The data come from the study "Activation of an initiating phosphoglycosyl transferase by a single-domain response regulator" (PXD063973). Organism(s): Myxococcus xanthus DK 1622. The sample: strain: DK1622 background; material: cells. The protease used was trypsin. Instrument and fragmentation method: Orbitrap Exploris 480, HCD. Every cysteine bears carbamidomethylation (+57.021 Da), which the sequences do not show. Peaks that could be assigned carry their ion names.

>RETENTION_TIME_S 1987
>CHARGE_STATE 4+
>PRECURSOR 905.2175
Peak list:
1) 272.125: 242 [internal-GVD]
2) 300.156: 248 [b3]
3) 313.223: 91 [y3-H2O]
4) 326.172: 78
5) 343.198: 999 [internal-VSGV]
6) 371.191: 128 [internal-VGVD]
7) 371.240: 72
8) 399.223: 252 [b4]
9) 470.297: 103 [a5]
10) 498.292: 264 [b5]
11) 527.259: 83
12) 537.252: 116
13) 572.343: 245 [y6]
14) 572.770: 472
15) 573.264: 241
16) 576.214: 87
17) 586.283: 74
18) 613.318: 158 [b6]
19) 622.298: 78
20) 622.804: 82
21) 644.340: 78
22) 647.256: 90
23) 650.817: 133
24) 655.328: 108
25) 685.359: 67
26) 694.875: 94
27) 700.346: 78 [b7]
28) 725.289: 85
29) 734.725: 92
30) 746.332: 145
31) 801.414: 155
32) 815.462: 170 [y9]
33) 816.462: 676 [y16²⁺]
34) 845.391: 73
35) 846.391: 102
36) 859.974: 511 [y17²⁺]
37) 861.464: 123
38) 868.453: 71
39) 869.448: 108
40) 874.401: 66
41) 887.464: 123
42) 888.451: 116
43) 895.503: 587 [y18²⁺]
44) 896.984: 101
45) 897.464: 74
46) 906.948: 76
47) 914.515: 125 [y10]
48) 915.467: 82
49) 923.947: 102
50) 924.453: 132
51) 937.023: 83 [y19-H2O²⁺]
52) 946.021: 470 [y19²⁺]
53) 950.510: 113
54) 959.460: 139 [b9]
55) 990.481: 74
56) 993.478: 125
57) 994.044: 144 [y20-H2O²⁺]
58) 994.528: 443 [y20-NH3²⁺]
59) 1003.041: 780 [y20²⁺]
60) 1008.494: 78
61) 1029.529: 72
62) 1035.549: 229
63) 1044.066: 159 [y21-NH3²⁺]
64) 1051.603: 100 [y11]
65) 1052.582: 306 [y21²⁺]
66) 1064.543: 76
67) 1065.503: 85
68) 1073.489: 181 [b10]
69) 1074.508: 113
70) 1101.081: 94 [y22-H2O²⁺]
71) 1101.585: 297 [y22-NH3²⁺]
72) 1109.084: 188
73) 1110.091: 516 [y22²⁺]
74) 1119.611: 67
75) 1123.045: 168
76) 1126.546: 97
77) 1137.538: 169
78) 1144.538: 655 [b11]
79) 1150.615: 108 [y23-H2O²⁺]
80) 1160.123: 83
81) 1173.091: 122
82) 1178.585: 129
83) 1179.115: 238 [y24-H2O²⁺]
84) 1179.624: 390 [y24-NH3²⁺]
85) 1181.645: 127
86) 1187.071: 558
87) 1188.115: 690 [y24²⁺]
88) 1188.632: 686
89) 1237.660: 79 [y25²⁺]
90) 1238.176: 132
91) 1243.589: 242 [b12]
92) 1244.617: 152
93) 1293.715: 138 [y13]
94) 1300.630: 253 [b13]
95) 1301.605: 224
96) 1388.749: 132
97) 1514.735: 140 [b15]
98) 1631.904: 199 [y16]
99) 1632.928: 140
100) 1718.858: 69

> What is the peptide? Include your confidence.
LGEVVDSCVNAVGVDVNTASPQLLEHVSGVGPSLAK (very strong)

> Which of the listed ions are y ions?
y6, y9, y10, y11, y13, y16, y17, y18, y19, y20, y21, y22, y24 and y25.